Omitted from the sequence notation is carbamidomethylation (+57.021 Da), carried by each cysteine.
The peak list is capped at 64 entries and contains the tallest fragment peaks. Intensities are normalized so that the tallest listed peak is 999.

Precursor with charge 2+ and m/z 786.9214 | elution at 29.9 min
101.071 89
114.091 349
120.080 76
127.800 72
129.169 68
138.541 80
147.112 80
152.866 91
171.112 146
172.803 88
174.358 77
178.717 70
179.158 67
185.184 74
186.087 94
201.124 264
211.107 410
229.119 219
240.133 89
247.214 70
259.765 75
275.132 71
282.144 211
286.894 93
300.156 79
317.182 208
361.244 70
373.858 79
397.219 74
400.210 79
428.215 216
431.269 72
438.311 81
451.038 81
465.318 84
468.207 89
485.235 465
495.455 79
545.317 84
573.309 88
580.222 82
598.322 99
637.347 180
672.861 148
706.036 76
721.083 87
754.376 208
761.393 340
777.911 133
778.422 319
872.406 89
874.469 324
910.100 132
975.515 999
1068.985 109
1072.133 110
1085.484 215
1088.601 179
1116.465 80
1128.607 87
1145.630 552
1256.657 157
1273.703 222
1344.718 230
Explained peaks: 147.112 [y1 +K]; 431.269 [y3 +QR]; 545.317 [y4 +N]; 761.393 [y6 +TD]; 874.469 [y7 +L]; 975.515 [y8 +T]; 1088.601 [y9 +I]; 1145.630 [y10 +G]; 573.309 [y10^2]; 1273.703 [y11 +Q]; 637.347 [y11^2]; 1344.718 [y12 +A]; 672.861 [y12^2]; 229.119 [b2 +(+42.01)-VS]; 300.156 [b3 +A]; 428.215 [b4 +Q]; 485.235 [b5 +G]; 598.322 [b6 +I]; 1128.607 [y10-NH3]; 1256.657 [y11-NH3]; 211.107 [b2-H2O]; 282.144 [b3-H2O]; 468.207 [b5-NH3]; 114.091 [a1]; 201.124 [a2]; 777.911 [p-H2O^2]; 778.422 [p-NH3^2]; 171.112 [internal GI]; 186.087 [internal QG]; 101.071 [imm Q]
Suggested sequence: (+42.01)-VSAQGITLTDNQRK - 99%
Elemental formula: C65H113N21O24
Share of listed intensity explained: 69%

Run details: The specimen is from Homo sapiens. Peptides were produced with trypsin as the protease. Peptide fragmentation: HCD.